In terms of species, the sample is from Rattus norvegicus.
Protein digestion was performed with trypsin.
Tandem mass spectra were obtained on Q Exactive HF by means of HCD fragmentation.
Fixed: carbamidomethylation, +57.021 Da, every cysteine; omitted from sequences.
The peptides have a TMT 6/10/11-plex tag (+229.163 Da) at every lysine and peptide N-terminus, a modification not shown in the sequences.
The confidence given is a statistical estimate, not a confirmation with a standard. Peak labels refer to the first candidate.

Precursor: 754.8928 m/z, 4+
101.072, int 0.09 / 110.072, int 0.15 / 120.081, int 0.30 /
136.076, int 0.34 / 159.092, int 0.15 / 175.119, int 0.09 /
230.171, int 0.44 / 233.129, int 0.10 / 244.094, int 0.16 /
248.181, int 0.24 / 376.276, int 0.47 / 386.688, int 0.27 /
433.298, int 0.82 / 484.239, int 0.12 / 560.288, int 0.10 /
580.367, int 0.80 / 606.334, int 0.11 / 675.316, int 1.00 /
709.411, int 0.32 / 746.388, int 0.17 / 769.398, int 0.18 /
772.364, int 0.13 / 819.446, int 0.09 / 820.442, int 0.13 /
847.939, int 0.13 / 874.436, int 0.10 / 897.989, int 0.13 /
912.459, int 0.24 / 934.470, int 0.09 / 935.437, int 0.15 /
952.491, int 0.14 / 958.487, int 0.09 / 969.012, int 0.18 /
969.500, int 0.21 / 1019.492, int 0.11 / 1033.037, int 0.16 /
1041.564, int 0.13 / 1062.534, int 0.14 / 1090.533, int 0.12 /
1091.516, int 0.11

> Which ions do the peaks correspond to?
y1	376.276
y2	433.298
y3	580.367
y4	709.411
y6	952.491
y11^2	897.989
y14^2	1041.564
b3	560.288
b4	675.316
b5	772.364
b6	935.437
b11^2	847.939
b12^2	912.459
b13^2	969.012
b14^2	1033.037
b15^2	1090.533
y5-NH3	820.442
y7-H2O	1062.534
int. QD	244.094
imm. Q	101.072
imm. F	120.081
imm. Y	136.076
intact tag	230.171

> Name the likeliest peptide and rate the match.
DSQDPYSSLDKELQDQEFGK
Posterior probability: 0.99

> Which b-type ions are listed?
b3, b4, b5, b6, b11, b12, b13, b14 and b15.

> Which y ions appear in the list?
y1, y2, y3, y4, y6, y11 and y14.

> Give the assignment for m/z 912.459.
Assignment for m/z 912.459: b12^2, i.e. the first 12 residues (DSQDPYSSLDKE), charge 2+.

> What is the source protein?
Tankyrase 1 binding protein 1 (Tnks1bp1, D3ZF26), residues 840 to 859.